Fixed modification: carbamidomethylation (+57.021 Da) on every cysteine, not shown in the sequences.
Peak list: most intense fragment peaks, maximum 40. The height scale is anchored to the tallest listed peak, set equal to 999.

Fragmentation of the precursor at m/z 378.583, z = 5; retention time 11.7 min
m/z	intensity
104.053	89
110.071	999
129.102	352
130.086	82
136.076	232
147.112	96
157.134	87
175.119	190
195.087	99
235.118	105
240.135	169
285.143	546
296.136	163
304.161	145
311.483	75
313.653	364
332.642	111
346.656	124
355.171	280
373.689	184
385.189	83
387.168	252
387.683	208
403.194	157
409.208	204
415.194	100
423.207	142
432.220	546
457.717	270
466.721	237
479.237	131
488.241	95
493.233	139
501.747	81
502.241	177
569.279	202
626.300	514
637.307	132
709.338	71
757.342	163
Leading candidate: [Gln->pyro-Glu]-QKYPHHASAIM[Oxidation]GHQER
Estimated confidence: 0.99
Modifications: cyclisation to pyroglutamate on the N-terminus and oxidation on M11 | Matched intensity: 83% | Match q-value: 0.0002 | Residues the ladder does not order: Q1-K2, P4-H5
Assigned peaks: imm H (110.071); y_4++ (285.143); y_3 (432.220); y_5 (626.300); y_5++ (313.653); y_6-CH4SO++ (355.171); b_8-H2O++ (457.717); y_6++ (387.168); b_8++ (466.721); imm Y (136.076); b_6++ (387.683); y_4 (569.279); y_1 (175.119); b_9++ (502.241); b_2 (240.135); b_6-NH3 (757.342); internal HAS (296.136); b_3 (403.194); y_2 (304.161); b_7++ (423.207); b_9-H2O++ (493.233); b_5 (637.307); y_8++ (479.237); internal PH (235.118); y_3-NH3 (415.194); internal GH (195.087); imm M (104.053); b_3-H2O (385.189); b_8+++ (311.483); y_6-CH4SO (709.338)

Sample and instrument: Experimental condition: run type: standard; material: synthetic tryptic peptide pool. Spectra were recorded on Orbitrap Fusion ETD using HCD fragmentation. These are synthetic peptides, not a digest.